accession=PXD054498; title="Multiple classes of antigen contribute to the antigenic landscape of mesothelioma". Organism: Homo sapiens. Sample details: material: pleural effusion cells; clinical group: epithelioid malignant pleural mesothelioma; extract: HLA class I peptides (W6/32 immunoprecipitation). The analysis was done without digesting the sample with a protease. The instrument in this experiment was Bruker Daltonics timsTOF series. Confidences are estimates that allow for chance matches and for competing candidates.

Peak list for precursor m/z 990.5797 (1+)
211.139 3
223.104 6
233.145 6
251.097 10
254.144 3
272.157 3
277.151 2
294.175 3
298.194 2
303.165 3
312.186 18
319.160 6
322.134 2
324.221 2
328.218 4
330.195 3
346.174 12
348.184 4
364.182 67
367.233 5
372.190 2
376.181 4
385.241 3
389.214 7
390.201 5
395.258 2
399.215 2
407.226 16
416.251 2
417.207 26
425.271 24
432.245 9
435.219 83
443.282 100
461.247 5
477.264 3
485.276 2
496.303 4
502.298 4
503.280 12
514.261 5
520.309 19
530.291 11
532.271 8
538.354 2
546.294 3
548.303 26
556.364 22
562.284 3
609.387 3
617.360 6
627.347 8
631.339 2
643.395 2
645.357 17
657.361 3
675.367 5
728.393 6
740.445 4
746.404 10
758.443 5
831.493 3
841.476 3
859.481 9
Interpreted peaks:
233.145 y2
443.282 y4
556.364 y5
251.097 b2
364.182 b3
435.219 b4
548.303 b5
645.357 b6
758.443 b7
859.481 b8
328.218 y3-H2O
425.271 y4-H2O
538.354 y5-H2O
609.387 y6-H2O
417.207 b4-H2O
530.291 b5-H2O
627.347 b6-H2O
841.476 b8-H2O
223.104 a2
407.226 a4
520.309 a5
617.360 a6
831.493 a8
211.139 internal LP
277.151 internal YI
294.175 internal PLT-H2O
312.186 internal PLT
324.221 internal LPL
348.184 internal YIA
395.258 internal IALP
Sequence: SYIALPLTL [firm, 99%]
Modifications: none | Molecular formula: C48H79N9O13 | Calculated mass: 989.5797 Da | Error: -7.4 ppm | Cleavages seen: 7 of 8 | Measured neutral mass: 989.572 Da